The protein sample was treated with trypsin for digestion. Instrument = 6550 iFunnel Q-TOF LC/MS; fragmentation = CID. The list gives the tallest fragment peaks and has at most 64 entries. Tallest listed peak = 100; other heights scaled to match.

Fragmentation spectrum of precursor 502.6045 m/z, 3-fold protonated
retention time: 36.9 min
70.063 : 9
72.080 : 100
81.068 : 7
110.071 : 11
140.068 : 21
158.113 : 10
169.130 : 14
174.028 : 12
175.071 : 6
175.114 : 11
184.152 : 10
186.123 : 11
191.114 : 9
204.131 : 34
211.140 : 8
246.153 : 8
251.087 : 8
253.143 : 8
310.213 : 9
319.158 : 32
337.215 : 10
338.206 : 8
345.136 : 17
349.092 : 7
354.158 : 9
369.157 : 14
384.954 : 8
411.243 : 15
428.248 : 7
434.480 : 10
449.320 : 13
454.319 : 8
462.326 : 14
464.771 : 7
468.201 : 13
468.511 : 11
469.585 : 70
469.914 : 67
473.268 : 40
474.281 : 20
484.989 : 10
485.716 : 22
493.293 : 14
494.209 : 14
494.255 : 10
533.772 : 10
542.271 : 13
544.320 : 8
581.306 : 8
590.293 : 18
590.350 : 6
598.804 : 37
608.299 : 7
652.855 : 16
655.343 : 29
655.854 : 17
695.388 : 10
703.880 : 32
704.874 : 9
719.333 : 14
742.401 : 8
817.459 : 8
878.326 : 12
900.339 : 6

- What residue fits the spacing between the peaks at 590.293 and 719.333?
  The gap comes to 129.040. The residue that fits is glutamate (E), residue mass 129.043.

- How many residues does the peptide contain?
  The peptide is 13 residues long.

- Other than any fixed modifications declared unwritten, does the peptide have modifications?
  The answer is no.

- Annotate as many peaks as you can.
  70.06 → P immonium
72.08 → V immonium
110.07 → H immonium
169.13 → a2
246.15 → y2
310.21 → b3
469.59 → y12+++
485.72 → y8++
542.27 → y9++
590.29 → y5
598.80 → y10++
655.34 → y11++
703.88 → y12++
719.33 → y6

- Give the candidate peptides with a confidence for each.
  {"VPIIIHNESEQAR": "secure"}